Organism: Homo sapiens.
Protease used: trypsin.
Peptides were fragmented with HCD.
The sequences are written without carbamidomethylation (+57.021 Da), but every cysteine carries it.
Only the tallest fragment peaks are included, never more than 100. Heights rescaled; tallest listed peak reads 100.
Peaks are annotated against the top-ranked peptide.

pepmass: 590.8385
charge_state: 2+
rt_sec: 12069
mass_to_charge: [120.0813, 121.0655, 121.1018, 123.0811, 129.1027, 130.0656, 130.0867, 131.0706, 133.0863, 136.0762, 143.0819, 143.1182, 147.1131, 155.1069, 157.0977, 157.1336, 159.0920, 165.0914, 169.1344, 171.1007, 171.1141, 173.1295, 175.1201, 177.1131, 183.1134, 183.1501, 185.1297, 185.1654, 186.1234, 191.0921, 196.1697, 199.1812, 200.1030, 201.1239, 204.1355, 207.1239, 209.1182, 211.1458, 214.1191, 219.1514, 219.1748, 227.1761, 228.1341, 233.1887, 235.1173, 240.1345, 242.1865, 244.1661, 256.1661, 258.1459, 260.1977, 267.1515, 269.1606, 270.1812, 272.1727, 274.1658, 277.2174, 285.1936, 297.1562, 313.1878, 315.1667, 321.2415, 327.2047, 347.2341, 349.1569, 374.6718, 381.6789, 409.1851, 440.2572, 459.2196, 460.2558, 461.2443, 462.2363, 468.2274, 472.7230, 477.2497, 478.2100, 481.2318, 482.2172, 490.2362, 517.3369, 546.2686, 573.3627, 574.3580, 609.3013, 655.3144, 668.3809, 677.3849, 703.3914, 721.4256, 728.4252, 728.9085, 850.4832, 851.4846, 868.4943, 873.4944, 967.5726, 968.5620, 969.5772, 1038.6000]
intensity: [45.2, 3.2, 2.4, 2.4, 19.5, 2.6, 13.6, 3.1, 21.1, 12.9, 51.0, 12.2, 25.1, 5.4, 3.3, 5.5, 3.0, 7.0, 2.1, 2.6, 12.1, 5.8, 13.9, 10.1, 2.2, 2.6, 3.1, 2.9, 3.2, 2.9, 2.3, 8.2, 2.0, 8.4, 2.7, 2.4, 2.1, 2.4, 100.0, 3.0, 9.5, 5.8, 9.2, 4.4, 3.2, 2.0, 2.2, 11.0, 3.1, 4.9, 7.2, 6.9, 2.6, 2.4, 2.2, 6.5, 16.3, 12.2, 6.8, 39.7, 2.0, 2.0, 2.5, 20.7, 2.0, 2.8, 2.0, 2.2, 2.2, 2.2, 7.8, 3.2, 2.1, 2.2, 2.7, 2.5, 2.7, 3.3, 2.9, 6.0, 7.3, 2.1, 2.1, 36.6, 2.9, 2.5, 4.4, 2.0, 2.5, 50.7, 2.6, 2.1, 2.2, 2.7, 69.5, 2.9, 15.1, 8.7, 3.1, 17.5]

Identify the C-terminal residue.
Lysine (K)

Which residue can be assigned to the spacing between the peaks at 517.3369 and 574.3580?
Between the peaks lies a gap of 57.0211, matching glycine (G), for which the residue mass is 57.0215.

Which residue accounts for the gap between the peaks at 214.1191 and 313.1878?
Gap 99.0687: valine (V), residue mass 99.0684.

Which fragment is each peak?
imm F (120.08) | y1-H2O (129.10) | y1-NH3 (130.09) | b1 (143.08) | internal-AV-CO (143.12) | y1 (147.11) | internal-AV (171.11) | internal-LS-CO (173.13) | internal-LS-H2O (183.11) | a2 (186.12) | internal-LS (201.12) | b2 (214.12) | internal-GGL (228.13) | internal-GLS-H2O (240.13) | y2-H2O (242.19) | internal-GLS (258.15) | y2 (260.20) | a3 (285.19) | b3 (313.19) | internal-GGLS (315.17) | internal-FFGG (409.19) | b4 (460.26) | y5 (517.34) | y6 (574.36) | y7 (721.43) | y8-H2O (850.48) | y8 (868.49) | y9 (967.57) | y10 (1038.60)

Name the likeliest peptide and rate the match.
- [+43.0058]-VAVFFGGLSIK | 99%

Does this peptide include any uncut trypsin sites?
Zero missed sites.

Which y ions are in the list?
y1, y2, y5, y6, y7, y8, y9 and y10.

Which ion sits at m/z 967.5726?
The peak at m/z 967.5726 comes from y9, that is, the last 9 residues (VFFGGLSIK), charge 1+.

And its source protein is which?
Spliceosome RNA helicase DDX39B (DDX39B, Q13838), residues 145 to 155.